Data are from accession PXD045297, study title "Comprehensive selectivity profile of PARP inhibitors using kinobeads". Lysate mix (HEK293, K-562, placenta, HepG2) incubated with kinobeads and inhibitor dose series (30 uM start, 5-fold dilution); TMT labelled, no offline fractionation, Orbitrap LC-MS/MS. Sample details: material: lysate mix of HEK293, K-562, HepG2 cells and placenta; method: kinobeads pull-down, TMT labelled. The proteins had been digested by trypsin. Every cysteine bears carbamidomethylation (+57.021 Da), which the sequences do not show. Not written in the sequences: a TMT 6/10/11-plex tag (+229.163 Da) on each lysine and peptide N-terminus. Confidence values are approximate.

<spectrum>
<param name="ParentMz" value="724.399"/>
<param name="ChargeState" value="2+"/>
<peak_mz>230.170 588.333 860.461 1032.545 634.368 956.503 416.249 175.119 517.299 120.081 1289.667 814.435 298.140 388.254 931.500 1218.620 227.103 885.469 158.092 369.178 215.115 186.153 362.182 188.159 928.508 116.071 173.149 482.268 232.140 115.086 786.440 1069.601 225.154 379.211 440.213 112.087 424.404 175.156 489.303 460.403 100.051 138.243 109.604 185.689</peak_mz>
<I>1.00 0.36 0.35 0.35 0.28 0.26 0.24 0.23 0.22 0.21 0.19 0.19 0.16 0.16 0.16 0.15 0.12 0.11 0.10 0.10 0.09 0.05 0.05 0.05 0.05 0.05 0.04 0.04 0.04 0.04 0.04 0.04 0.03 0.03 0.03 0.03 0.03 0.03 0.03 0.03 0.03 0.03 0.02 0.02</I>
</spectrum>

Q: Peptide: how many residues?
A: A total of 11 residues.

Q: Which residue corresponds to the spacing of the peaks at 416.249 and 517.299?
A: The interval measures 101.050 and matches threonine (T), residue mass 101.048.

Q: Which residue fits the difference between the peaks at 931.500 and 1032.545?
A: The spacing comes out at 101.045. That corresponds to threonine (T), residue mass 101.048.

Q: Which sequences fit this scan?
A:
1. WTAPEAALFGR - secure, 99%

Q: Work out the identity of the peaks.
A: {"R-NH3 immonium": 112.087, "F immonium": 120.081, "y1-NH3": 158.092, "y1": 175.119, "y2-NH3": 215.115, "internal-PE": 227.103, "tag ion": 230.170, "y2": 232.140, "internal-APE": 298.140, "y3-NH3": 362.182, "internal-APEA": 369.178, "y3": 379.211, "a1": 388.254, "b1": 416.249, "a2": 489.303, "b2": 517.299, "b3": 588.333, "y6": 634.368, "a5": 786.440, "b5": 814.435, "y8": 860.461, "b6": 885.469, "a7": 928.508, "y9": 931.500, "b7": 956.503, "y10": 1032.545, "b8": 1069.601}

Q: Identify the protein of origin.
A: Tyrosine-protein kinase Fgr (FGR, P09769), residues 424 to 434.

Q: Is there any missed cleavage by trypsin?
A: None were missed.

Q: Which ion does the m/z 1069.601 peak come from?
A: Ion b8 is the peak at m/z 1069.601: the first 8 residues (WTAPEAAL), charge 1+.